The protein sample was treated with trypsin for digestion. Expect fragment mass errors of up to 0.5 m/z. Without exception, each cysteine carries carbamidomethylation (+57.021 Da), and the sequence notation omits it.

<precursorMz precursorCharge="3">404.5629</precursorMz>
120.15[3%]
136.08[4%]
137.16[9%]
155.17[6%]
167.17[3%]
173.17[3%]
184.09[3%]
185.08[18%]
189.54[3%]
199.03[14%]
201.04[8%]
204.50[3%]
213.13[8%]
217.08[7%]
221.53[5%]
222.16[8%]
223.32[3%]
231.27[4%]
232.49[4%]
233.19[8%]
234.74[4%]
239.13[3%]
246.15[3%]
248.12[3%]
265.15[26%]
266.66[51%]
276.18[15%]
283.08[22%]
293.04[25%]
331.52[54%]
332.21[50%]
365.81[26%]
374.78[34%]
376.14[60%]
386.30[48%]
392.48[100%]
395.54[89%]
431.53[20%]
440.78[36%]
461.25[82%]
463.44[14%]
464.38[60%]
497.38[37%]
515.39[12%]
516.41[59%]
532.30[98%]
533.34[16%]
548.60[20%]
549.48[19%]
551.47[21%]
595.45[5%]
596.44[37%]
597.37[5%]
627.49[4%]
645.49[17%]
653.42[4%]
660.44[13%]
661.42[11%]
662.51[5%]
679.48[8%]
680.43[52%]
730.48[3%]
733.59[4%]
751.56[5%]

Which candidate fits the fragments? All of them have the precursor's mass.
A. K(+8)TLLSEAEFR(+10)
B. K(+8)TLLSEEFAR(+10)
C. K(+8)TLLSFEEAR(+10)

A, i.e. K(+8)TLLSEAEFR(+10). Ion types: b and y; matched: 18 for A, 12 for B and 9 for C.

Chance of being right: 99%
Interpreted peaks: y1 (185.08); y2 (332.21); y3 (461.25); y3++ (231.27); y4 (532.30); y4++ (266.66); y5++ (331.52); y6++ (374.78); y7++ (431.53); b4 (464.38); b5 (551.47); b5++ (276.18); b6 (680.43); b7 (751.56); b7++ (376.14); b8++ (440.78); y6-H2O++ (365.81); F immonium (120.15); y4 13C (533.34)